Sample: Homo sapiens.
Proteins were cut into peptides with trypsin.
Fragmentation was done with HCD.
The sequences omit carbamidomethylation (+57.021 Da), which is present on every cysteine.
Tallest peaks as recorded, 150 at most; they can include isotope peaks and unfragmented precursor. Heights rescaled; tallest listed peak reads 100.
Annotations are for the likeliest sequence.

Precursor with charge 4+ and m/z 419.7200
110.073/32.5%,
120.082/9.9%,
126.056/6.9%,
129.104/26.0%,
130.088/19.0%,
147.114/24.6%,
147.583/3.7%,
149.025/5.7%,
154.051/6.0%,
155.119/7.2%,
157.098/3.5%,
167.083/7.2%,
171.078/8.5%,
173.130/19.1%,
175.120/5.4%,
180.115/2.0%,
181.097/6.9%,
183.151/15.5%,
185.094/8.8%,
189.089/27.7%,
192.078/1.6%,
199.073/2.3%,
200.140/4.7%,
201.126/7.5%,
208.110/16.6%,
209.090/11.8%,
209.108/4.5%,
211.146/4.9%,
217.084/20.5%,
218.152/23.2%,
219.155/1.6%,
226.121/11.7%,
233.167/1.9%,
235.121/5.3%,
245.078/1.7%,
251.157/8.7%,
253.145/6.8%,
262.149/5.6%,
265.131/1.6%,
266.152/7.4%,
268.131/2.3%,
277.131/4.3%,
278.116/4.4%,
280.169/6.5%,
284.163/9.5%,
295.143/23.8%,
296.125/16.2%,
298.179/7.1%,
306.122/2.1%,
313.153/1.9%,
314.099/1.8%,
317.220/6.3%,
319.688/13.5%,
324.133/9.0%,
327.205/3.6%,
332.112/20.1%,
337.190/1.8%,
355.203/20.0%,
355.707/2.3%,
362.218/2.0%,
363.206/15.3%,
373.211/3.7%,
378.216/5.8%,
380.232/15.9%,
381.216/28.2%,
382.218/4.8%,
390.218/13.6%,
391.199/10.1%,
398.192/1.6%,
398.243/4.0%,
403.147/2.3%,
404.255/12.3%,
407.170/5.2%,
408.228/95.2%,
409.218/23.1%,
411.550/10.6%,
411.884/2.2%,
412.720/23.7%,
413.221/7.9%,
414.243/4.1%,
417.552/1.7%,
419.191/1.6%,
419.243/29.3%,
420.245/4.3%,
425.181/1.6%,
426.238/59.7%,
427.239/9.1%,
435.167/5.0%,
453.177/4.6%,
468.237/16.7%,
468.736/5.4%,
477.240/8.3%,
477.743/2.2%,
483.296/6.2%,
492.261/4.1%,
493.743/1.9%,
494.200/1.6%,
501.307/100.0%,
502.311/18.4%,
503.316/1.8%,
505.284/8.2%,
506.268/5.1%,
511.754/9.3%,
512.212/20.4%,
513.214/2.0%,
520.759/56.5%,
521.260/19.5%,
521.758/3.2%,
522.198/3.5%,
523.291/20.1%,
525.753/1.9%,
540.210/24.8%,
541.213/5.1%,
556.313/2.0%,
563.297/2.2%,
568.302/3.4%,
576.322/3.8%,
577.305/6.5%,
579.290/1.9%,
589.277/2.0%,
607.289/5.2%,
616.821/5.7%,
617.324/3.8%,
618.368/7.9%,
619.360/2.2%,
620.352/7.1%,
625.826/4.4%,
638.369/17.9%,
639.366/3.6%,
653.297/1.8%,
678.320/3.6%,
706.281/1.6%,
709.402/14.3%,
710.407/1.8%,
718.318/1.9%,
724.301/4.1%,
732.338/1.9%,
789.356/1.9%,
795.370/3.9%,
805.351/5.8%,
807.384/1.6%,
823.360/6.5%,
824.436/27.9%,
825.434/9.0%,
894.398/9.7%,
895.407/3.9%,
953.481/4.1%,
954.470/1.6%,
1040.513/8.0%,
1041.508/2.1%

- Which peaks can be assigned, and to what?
  110.073: H immonium, 129.104: y1-H2O, 130.088: y1-NH3, 147.114: y1, 157.098: internal PS-CO, 167.083: internal PS-H2O, 183.151: internal LP-CO, 185.094: internal PS, 189.089: internal SE-CO, 199.073: internal SE-H2O, 200.140: y2-H2O, 201.126: y2-NH3, 208.110: b2-H2O, 211.146: internal LP, 217.084: internal SE, 218.152: y2, 219.155: y2 iso1, 226.121: b2, 235.121: internal HP, 245.078: internal ED, 251.157: y5^2, 266.152: internal PSV-H2O, 280.169: internal PSL-H2O, 284.163: internal PSV, 295.143: b3-H2O, 296.125: b3-NH3, 298.179: internal PSL, 313.153: b3, 314.099: internal SED-H2O, 317.220: y3, 319.688: y6^2, 324.133: internal DAH, 332.112: internal SED, 355.203: y7^2, 355.707: y7^2 iso1, 398.243: a4, 403.147: internal SEDA, 404.255: y4, 408.228: b4-H2O, 412.720: y8^2, 413.221: y8^2 iso1, 417.552: y12^3, 426.238: b4, 427.239: b4 iso1, 453.177: internal EDAH, 468.237: y9-H2O^2, 468.736: y9-H2O^2 iso1, 477.240: y9^2, 477.743: y9^2 iso1, 483.296: y5-H2O, 501.307: y5, 502.311: y5 iso1, 503.316: y5 iso2, 505.284: b5-H2O, 506.268: b5-NH3, 511.754: y10-H2O^2, 520.759: y10^2, 521.260: y10^2 iso1, 521.758: y10^2 iso2, 523.291: b5, 568.302: y11-H2O^2, 577.305: y11^2, 579.290: b11-H2O^2, 616.821: y12-H2O^2, 617.324: y12-H2O^2 iso1, 618.368: b6-H2O, 620.352: y6-H2O, 625.826: y12^2, 638.369: y6, 709.402: y7, 710.407: y7 iso1, 824.436: y8, 825.434: y8 iso1, 953.481: y9, 1040.513: y10, 1041.508: y10 iso1

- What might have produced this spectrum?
  * QPSLPLSEDAHPSVAK	90%

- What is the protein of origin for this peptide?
  BAG family molecular chaperone regulator 5 (BAG5, Q9UL15), residues 170 to 185.

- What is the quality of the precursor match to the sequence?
  Calculation gives m/z 419.7217, hence an error of -4.1 ppm.

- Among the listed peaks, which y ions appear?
  y1, y2, y3, y4, y5, y6, y7, y8, y9, y10, y11 and y12.